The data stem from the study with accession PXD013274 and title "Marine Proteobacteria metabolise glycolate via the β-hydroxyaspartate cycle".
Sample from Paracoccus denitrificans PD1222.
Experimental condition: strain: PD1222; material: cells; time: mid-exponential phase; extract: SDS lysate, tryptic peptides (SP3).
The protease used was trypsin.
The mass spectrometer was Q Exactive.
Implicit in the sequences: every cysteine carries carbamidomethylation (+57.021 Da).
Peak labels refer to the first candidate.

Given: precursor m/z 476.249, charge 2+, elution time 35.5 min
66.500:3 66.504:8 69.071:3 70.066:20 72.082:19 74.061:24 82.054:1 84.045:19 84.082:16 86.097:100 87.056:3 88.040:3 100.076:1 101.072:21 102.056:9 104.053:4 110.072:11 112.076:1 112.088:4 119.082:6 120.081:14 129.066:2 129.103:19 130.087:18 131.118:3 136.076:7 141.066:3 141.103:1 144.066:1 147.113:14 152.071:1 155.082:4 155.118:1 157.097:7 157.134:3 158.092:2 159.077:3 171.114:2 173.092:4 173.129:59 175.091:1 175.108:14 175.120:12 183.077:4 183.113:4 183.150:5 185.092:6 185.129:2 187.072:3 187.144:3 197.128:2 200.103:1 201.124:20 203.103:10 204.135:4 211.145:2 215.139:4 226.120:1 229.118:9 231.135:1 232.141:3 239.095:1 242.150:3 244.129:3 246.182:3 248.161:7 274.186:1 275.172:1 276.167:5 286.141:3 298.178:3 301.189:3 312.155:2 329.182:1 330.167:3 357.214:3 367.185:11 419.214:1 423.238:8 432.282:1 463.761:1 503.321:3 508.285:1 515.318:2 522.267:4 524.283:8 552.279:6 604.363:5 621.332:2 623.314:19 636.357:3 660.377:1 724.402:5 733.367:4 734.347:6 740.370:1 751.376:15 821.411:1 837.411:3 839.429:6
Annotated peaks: 74.061 imm T, 84.045 imm E-H2O, 86.097 imm L/I, 101.072 imm Q, 102.056 imm E, 112.088 imm R-NH3, 120.081 imm F, 158.092 y1-NH3, 173.129 a2, 175.120 y1, 183.113 b2-H2O, 200.103 int(QA), 201.124 b2, 242.150 int(LQ), 276.167 y2, 301.189 a3, 312.155 b3-NH3, 329.182 b3, 367.185 y6-H2O^2, 423.238 y3, 552.279 y4, 623.314 y5, 733.367 y6-H2O, 734.347 y6-NH3, 751.376 y6
Best match: SLQAEFTR
Confidence: 99%
Not ruled out: none found
PTMs: none
Explained intensity: 52%
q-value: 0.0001
Source protein: Regulatory protein, IclR (Pden_3050, A1B6I7)
Residues: 184-191
Taxon: Paracoccus denitrificans
Measured neutral mass: 950.483 Da
Order not shown by the fragments: S1-L2